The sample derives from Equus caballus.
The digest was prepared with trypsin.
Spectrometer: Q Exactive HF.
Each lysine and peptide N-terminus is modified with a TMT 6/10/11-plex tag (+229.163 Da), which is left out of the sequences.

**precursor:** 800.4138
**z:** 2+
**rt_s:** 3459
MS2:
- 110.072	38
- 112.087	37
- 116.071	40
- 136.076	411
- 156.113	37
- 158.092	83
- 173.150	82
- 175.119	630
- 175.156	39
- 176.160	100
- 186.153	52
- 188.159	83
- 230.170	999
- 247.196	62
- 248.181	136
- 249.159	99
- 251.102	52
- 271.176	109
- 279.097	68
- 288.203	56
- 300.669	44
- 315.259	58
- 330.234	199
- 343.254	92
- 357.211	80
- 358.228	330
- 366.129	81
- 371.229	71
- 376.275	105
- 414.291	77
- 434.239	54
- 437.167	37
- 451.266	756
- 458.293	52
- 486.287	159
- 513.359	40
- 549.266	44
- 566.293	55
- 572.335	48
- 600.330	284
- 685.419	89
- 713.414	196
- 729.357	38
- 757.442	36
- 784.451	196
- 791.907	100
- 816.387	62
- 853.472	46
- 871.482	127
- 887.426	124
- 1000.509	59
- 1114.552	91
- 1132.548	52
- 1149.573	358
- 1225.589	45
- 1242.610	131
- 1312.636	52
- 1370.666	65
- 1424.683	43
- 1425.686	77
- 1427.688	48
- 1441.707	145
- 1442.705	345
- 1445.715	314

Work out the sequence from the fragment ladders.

Given a precursor m/z of 800.4138 and a charge of 2+, the neutral mass equals 1598.813 Da.

Starting from water plus a proton (19.018), the y series reads from the C-terminus:
y1 175.119: +156.101 = R
y2 288.203: +113.084 = L/I
y3 451.266: +163.063 = Y
y4 566.293: +115.027 = D
y5 729.357: +163.064 = Y
y6 816.387: +87.030 = S
y7 887.426: +71.039 = A
y8 1000.509: +113.083 = L/I
y9 1114.552: +114.043 = N
y10 1242.610: +128.058 = Q
Beyond the last y ion, up to the whole peptide (MH+): 357.21 = Q with the terminal +229.16

With a proton (1.007) as the starting point, the b ladder from the N-terminus reads:
b1 358.228: +357.221 = Q with the terminal +229.16
b2 486.287: +128.059 = Q
b3 600.330: +114.043 = N
b4 713.414: +113.084 = L/I
b5 784.451: +71.037 = A
b6 871.482: +87.031 = S
b8 1149.573: +278.091 = a gap that could be D + Y, or F + M, or M + M(+15.99)
b9 1312.636: +163.063 = Y
Last b ion to MH+ minus water: 269.17 = a gap that could be L/I + R

The peptide comes out as QQNLASYDYIR, calculated mass 1598.826 Da. These steps cannot tell L from I.

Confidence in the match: 0.99
Ions assigned:
  112.087 imm(R-NH3)
  136.076 imm(Y)
  158.092 y1-NH3
  175.119 y1
  230.170 whole tag
  251.102 internal-SY
  271.176 y2-NH3
  279.097 internal-YD
  288.203 y2
  330.234 a1
  358.228 b1
  366.129 internal-SYD
  434.239 y3-NH3
  437.167 internal-ASYD
  451.266 y3
  458.293 a2
  486.287 b2
  549.266 y4-NH3
  566.293 y4
  572.335 a3
  600.330 b3
  685.419 a4
  713.414 b4
  729.357 y5
  784.451 b5
  791.907 prec-NH3++
  816.387 y6
  853.472 b6-H2O
  871.482 b6
  887.426 y7
  1000.509 y8
  1114.552 y9
  1132.548 b8-NH3
  1149.573 b8
  1225.589 y10-NH3
  1242.610 y10
  1312.636 b9